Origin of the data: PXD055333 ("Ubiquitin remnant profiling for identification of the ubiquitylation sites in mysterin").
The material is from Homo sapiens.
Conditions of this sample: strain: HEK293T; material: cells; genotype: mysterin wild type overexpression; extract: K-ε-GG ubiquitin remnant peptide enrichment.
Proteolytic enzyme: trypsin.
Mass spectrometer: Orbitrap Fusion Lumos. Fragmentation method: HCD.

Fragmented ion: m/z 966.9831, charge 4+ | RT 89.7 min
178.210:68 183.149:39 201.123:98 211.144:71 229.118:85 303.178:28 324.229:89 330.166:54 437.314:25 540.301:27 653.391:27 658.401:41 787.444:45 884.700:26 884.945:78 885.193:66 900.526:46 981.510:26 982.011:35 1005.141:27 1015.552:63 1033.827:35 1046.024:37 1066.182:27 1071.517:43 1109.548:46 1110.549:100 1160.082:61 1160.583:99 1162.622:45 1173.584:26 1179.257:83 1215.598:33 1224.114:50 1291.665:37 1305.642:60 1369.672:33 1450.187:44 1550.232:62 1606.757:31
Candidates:
1. DLTPLILSNC(cam)QYQVEEGRETVQEFDLEK(gg)IQR	99%
Mods: carbamidomethylation on C10 and a diglycine remnant of ubiquitin on K28
Molecular formula: C166H266N46O58S
Calculated monoisotopic mass: 3863.9000 Da
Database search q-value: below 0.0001
Protein match: E3 ubiquitin-protein ligase RNF213 (RNF213, Q63HN8)
Residues: 4928-4958
Precursor neutral mass: 3863.903 Da
Residues the ladder does not order: D1-L2, P4-L5, S8-C10, G17-Q22, K28-I29, Q30-R31
Interpreted peaks:
- 303.178: y2 +QR
- 658.401: y4 +K(gg)I
- 787.444: y5 +E
- 900.526: y6 +L
- 1015.552: y7 +D
- 1162.622: y8 +F
- 1291.665: y9 +E
- 981.510: y15++
- 1046.024: y16++ +E
- 1110.549: y17++ +E
- 1160.082: y18++ +V
- 1224.114: y19++ +Q
- 1305.642: y20++ +Y
- 1369.672: y21++ +Q
- 1550.232: y24++ +SNC(cam)
- 1033.827: y24+++
- 1606.757: y25++ +L
- 1071.517: y25+++
- 1179.257: y28+++ +PLI
- 229.118: b2 +DL
- 330.166: b3 +T
- 540.301: b5 +PL
- 653.391: b6 +I
- 1215.598: y19-NH3++
- 201.123: a2
- 183.149: internal PL-CO
- 211.144: internal PL
- 324.229: internal PLI
- 437.314: internal PLIL
- 982.011: y15++ 13C
- 1160.583: y18++ 13C